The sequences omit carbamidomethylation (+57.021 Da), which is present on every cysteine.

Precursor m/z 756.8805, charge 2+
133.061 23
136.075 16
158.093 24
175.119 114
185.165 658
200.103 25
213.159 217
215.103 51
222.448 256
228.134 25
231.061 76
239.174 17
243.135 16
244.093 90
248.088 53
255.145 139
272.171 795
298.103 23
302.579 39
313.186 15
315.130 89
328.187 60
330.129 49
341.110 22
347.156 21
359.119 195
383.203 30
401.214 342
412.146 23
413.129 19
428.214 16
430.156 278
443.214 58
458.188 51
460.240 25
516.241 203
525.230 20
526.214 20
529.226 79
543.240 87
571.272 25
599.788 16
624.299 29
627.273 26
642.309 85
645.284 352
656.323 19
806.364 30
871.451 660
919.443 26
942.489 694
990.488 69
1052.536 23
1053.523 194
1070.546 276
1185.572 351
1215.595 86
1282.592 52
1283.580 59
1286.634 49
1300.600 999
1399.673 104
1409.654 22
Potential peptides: {"IVDDQAILEDEPR": "99%"}
PTMs: none
Formula: C64H105N17O25
Monoisotopic mass: 1511.7468 Da
Precursor error: -0.2 ppm
Cleavages seen: 11 of 12
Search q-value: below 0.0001
From protein: fructokinase (KK1_013845, A0A151SUH9)
Species: Cajanus cajan
Precursor neutral mass: 1511.746 Da
Residues the ladder does not order: none
Peak identities: y1-NH3 at 158.093, y1 at 175.119, a2 at 185.165, internal-QA at 200.103, b2 at 213.159, internal-VD at 215.103, internal-DD at 231.061, internal-LE at 243.135, internal-DQ at 244.093, y2-NH3 at 255.145, y2 at 272.171, internal-QAI at 313.186, internal-DQA at 315.130, b3 at 328.187, internal-VDD at 330.129, internal-DDQ at 359.119, y3-H2O at 383.203, y3 at 401.214, internal-DQAI at 428.214, internal-DDQA at 430.156, b4 at 443.214, internal-VDDQ at 458.188, y4 at 516.241, b5 at 571.272, b6-H2O at 624.299, y5-H2O at 627.273, b6 at 642.309, y5 at 645.284, y7 at 871.451, y8 at 942.489, y9-H2O at 1052.536, y9-NH3 at 1053.523, y9 at 1070.546, y10 at 1185.572, y11-H2O at 1282.592, y11-NH3 at 1283.580, y11 at 1300.600, y12 at 1399.673

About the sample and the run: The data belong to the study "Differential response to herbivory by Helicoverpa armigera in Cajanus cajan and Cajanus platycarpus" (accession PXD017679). The sample was obtained from Cajanus cajan. Recorded for this sample: material: leaf. Peptides were produced with trypsin as the protease. Mass spectrometer: Q Exactive HF.